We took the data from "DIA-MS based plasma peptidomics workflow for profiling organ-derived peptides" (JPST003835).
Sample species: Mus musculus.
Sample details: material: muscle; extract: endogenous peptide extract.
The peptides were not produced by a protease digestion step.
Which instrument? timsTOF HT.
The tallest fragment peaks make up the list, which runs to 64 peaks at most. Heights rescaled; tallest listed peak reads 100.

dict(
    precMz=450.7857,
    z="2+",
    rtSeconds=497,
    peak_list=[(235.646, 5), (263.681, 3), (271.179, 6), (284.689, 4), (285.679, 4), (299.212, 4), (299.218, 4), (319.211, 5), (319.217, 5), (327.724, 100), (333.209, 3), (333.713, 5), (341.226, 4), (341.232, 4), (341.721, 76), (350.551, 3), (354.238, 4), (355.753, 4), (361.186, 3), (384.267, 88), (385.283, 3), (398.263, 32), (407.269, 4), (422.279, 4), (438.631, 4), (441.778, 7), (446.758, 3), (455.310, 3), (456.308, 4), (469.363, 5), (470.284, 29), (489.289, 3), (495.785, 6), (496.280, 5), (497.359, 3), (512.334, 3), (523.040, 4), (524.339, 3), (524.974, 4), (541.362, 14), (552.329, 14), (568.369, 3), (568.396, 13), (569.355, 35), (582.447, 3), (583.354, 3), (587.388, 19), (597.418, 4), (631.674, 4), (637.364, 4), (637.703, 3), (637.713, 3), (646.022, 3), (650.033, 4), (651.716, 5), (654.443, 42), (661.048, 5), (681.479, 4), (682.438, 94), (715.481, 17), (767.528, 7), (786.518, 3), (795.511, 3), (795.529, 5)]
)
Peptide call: GGAKRVIIS
Probability: 99%
Not ruled out: n/a
Modified residues: none
Chemical formula: C39H73N13O11
Share of listed intensity explained: 51%
Bonds covered: 8 of 8
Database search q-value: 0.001
Stretches of unproven order: none
Marked peaks: 235.646 [b5²⁺] | 285.679 [y5-NH3²⁺] | 333.209 [b7-NH3²⁺] | 341.721 [b7²⁺] | 398.263 [b8²⁺] | 422.279 [y8²⁺] | 441.778 [p-H2O²⁺] | 455.310 [AKRV internal] | 470.284 [b5] | 497.359 [KRVI internal] | 552.329 [b6-NH3] | 569.355 [b6] | 587.388 [y5] | 654.443 [a7] | 682.438 [b7] | 715.481 [y6] | 767.528 [a8] | 786.518 [y7] | 795.529 [b8]